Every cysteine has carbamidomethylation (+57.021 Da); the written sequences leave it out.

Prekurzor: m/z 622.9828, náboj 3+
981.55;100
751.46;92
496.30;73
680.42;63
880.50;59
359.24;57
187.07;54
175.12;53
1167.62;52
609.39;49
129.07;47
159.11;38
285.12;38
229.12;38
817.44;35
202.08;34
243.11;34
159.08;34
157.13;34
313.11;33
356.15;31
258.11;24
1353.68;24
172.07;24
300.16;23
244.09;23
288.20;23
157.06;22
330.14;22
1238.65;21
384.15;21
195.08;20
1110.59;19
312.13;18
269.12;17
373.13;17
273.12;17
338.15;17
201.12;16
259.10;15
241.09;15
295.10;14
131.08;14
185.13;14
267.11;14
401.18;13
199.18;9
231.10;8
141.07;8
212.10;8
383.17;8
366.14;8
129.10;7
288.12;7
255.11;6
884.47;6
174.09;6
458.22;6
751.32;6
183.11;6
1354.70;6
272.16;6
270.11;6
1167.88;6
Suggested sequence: AGNSALDAGETEAALHALR, high, 99%
Modifications: none
Chemical formula: C77H127N25O29
Mass error: +1.8 ppm
Cleavages seen: 17 of 18
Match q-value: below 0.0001
Precursor neutral mass: 1865.927 Da
Order not shown by the fragments: A1-G2
Peak identities: 175.12 y1; 288.20 y2; 359.24 y3; 496.30 y4; 609.39 y5; 680.42 y6; 751.46 y7; 880.50 y8; 981.55 y9; 1110.59 y10; 1167.62 y11; 1238.65 y12; 1353.68 y13; 129.07 b2; 243.11 b3; 330.14 b4; 401.18 b5; 312.13 b4-H2O; 313.11 b4-NH3; 383.17 b5-H2O; 384.15 b5-NH3; 131.08 internal SA-CO; 141.07 internal SA-H2O; 157.13 internal AL-CO; 159.08 internal SA; 172.07 internal GN; 174.09 internal NS-CO; 185.13 internal AL; 187.07 internal DA; 201.12 internal LD-CO; 202.08 internal NS; 229.12 internal LD; 231.10 internal ET; 241.09 internal GNS-H2O; 244.09 internal DAG; 255.11 internal NSA-H2O; 258.11 internal AGE; 259.10 internal GNS; 270.11 internal GET-H2O; 272.16 internal SAL; 273.12 internal NSA; 288.12 internal GET; 300.16 internal ALD; 373.13 internal DAGE

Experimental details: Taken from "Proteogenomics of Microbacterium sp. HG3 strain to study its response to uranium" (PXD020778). Source species: Microbacterium sp. Experimental condition: strain: HG3. Digested with trypsin. Instrument for these spectra: Q Exactive HF.